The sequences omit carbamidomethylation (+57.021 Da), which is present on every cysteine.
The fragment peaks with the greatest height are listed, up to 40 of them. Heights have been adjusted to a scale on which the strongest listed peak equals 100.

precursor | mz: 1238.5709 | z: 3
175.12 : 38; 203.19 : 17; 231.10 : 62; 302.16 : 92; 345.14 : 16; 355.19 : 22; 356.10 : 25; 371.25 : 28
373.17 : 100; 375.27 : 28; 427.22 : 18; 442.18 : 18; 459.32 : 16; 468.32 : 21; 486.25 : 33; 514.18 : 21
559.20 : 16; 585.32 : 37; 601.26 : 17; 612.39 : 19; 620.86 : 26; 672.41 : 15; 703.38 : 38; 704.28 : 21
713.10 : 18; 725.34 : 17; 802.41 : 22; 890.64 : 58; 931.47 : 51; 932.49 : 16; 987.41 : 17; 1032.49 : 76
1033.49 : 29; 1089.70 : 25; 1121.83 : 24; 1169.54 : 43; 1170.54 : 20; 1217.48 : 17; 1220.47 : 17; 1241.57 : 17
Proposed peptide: TEAAIDAADEKIEN(deam)GEEM(ox)PEEAIAHTEVAQESIR (prob. 80%)
Measured neutral mass: 3712.691 Da
Ion assignments: 175.12 y_1, 203.19 a_2, 231.10 b_2, 302.16 b_3, 345.14 a_4, 355.19 b_4-H2O, 373.17 b_4, 375.27 y_3, 468.32 b_5-H2O, 486.25 b_5, 585.32 y_10^2, 601.26 b_6, 620.86 y_11^2, 672.41 b_7, 703.38 y_6, 704.28 y_6 M+1, 713.10 y_13^2, 725.34 b_8-H2O, 802.41 y_7, 890.64 y_16^2, 931.47 y_8, 932.49 y_8 M+1, 987.41 b_10, 1032.49 y_9, 1033.49 y_9 M+1, 1121.83 y_20^2, 1169.54 y_10, 1170.54 y_10 M+1

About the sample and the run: The sample was taken from Salmonella phage SPN3US. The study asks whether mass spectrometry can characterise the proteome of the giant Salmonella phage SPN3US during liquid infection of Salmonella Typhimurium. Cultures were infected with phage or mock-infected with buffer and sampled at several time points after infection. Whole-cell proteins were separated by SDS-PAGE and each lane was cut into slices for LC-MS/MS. Experimental condition: material: cells; medium: M9CA medium with glucose. The protease used was trypsin. The spectra were recorded on Orbitrap Fusion Lumos. Expect fragment mass errors of up to 0.5 m/z.